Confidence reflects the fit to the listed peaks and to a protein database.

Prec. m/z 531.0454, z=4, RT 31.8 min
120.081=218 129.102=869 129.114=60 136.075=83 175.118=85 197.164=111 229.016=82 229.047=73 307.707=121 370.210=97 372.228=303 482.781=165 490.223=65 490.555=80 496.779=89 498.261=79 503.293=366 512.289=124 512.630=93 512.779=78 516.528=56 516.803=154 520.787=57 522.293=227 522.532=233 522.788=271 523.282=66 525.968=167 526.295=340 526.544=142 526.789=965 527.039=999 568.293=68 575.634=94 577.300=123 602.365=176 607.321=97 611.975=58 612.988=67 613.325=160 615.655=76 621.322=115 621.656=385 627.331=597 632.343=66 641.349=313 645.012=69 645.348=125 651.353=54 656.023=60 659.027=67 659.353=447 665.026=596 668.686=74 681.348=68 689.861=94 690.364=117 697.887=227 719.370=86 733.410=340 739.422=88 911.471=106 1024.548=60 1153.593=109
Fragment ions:
527.039	p-NH3^4 13C
526.789	p-NH3^4
627.331	y15^3
665.026	y16^3
372.228	y6^2
526.544	p-H2O^4
512.289	y12^3
307.707	y5^2
690.364	b11^2 13C
689.861	b11^2
175.118	y1
681.348	b11-NH3^2
632.343	b10^2
129.114	imm. R
Interpretation: KLSEENRHLRDEGLRLR 0.90
Modified residues: none
Theoretical neutral mass: 2120.1563 Da
Cleavages seen: 7 of 16
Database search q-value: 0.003
Source protein: Vesicle-associated membrane protein-associated protein A (VAPA, Q9P0L0)
Location: 188-204
Likely also present: KAIKELGDHVTNLR, 3+, precursor 531.97. Ions: y4 503.293, y6 739.422, y8 911.471, y9 1024.548, y10 1153.593

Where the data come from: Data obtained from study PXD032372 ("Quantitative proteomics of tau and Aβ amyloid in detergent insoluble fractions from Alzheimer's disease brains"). Taxonomy: Homo sapiens. Sample conditions: material: frontal cortex; clinical group: Alzheimer's disease. Enzyme: Lys-N. The fragmentation method was HCD, and the measurements were made on Orbitrap Eclipse.